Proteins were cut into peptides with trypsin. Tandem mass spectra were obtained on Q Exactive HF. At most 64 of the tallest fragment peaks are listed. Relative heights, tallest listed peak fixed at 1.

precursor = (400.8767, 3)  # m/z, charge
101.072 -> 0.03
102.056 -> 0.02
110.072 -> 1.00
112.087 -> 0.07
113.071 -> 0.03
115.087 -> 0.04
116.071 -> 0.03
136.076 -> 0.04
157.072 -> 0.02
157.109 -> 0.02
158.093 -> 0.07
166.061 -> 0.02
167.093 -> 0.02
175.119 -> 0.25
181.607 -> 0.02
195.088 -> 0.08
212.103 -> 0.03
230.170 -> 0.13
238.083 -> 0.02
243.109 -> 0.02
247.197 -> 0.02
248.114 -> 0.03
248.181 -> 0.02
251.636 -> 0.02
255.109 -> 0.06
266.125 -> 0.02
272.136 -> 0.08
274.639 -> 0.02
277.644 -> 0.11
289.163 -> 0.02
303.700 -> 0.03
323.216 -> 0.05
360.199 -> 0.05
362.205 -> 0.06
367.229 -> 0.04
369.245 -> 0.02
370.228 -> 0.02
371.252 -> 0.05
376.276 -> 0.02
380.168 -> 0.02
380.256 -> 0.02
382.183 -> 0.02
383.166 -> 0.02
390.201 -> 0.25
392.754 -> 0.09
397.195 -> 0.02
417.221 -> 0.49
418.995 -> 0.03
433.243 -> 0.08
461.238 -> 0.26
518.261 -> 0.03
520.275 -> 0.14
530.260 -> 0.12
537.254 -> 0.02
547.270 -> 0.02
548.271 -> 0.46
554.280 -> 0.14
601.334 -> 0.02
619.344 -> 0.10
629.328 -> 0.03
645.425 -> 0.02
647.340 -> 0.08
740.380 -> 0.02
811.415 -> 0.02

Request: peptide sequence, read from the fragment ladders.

For precursor m/z 400.8767 and charge 3+: neutral mass 1199.608 Da.

y ladder, starting at 19.018 for water plus a proton, read from the C-terminus:
y1 175.119: +156.101 = R
y2 289.163: +114.044 = N
y3 360.199: +71.036 = A
y4 417.221: +57.022 = G
y5 554.280: +137.059 = H
y7 740.380: +186.100 = a gap that could be S + V
y8 811.415: +71.035 = A
Subtracting the last y ion from MH+: 389.20 = C(+57.02) with the terminal +229.16

b-ion ladder, read starting at the N-terminus, from a single proton (1.007):
b1 390.201: +389.194 = C(+57.02) with the terminal +229.16
b2 461.238: +71.037 = A
b3 548.271: +87.033 = S
b4 647.340: +99.069 = V

The assignment is (tmt)-C(cam)ASVHGANR, and calculation gives its mass as 1199.603 Da.

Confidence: 99%
Assigned peaks:
110.072: immonium H
112.087: immonium R-NH3
157.109: y1-H2O
158.093: y1-NH3
167.093: internal-HG-CO
175.119: y1
195.088: internal-HG
230.170: whole tag
243.109: internal-GAN
266.125: internal-HGA
272.136: y2-NH3
277.644: y5(2+)
289.163: y2
360.199: y3
362.205: a1
380.168: internal-HGAN
390.201: b1
417.221: y4
433.243: a2
461.238: b2
520.275: a3
530.260: b3-H2O
537.254: y5-NH3
548.271: b3
554.280: y5
619.344: a4
629.328: b4-H2O
647.340: b4
740.380: y7
811.415: y8